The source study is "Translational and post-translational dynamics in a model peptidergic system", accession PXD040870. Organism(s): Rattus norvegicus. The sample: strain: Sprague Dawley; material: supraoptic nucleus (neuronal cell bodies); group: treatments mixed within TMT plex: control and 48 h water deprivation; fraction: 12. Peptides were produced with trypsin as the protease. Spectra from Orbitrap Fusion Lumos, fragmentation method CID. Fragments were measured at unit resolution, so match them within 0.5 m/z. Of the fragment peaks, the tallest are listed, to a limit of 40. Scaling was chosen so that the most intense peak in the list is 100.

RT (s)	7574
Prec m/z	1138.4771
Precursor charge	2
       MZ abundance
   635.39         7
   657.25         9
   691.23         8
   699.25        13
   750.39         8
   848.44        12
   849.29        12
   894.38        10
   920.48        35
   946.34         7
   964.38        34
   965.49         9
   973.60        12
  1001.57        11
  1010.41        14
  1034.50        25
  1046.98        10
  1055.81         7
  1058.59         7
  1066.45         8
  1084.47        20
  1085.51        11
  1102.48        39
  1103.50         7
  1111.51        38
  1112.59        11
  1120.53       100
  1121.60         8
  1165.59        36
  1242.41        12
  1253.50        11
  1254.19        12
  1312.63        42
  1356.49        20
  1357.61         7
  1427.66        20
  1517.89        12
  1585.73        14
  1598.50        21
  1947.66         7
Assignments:
m/z 691.23: y5
m/z 849.29: y7 +GT
m/z 964.38: y8 +D
m/z 1111.51: y9 +F
m/z 1242.41: y10 +M
m/z 1356.49: y11 +N
m/z 635.39: b3 +[+304.2071]-NSE
m/z 750.39: b4 +D
m/z 920.48: b6 +GL
m/z 1034.50: b7 +N
m/z 1165.59: b8 +M
m/z 1312.63: b9 +F
m/z 1427.66: b10 +D
m/z 1585.73: b12 +GT
m/z 1947.66: b15 +DSC[+57.0215]
m/z 946.34: y8-H2O
m/z 965.49: y8 M+1
m/z 1112.59: y9 M+1
m/z 1357.61: y11 M+1
Proposed sequence: [+304.2071]-NSEDGLNMFDGTDSC[+57.0215]YF
Est. probability: 99%
Formula: C90[13C]7H139N21[15N]2O36S2
Monoisotopic mass: 2274.9370 Da
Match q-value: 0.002
Protein match: 1,4-alpha-glucan branching enzyme (Gbe1, A0A0G2JTB2)
Protein's organism: Rattus norvegicus
Specificity: one end was not made by the enzyme